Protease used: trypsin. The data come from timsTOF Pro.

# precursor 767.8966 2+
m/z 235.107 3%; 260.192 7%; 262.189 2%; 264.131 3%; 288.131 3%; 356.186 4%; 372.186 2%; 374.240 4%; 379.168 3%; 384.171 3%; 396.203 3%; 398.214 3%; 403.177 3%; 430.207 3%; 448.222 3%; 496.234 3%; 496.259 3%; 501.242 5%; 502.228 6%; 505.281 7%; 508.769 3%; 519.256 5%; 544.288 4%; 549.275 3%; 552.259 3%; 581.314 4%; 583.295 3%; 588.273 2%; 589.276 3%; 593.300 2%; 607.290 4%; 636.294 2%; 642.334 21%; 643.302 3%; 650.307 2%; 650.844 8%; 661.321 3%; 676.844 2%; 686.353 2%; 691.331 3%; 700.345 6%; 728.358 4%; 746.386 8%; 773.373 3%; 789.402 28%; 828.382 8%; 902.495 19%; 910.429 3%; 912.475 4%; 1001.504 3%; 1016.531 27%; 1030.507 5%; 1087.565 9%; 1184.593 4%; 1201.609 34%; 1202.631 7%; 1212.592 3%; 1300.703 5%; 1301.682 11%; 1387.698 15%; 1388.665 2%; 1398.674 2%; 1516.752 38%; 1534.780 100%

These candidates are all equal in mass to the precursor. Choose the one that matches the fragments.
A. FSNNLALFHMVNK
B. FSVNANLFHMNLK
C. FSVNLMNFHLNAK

The answer is FSVNANLFHMNLK, option B.

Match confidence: 99%
Ion assignments:
- 235.11: b(2)
- 260.19: y(2)
- 372.19: internal SVNA
- 374.24: y(3)
- 430.21: b(4)-H2O
- 448.22: b(4)
- 496.23: internal HMNL
- 501.24: b(5)-H2O
- 502.23: b(5)-NH3
- 505.28: y(4)
- 508.77: y(8)^2+
- 519.26: b(5)
- 544.29: y(9)^2+
- 642.33: y(5)
- 650.84: y(11)^2+
- 746.39: b(7)
- 789.40: y(6)
- 902.50: y(7)
- 1016.53: y(8)
- 1030.51: b(9)
- 1087.57: y(9)
- 1184.59: y(10)-NH3
- 1201.61: y(10)
- 1300.70: y(11)
- 1387.70: y(12)
- 1388.67: b(12)
- 1534.78: parent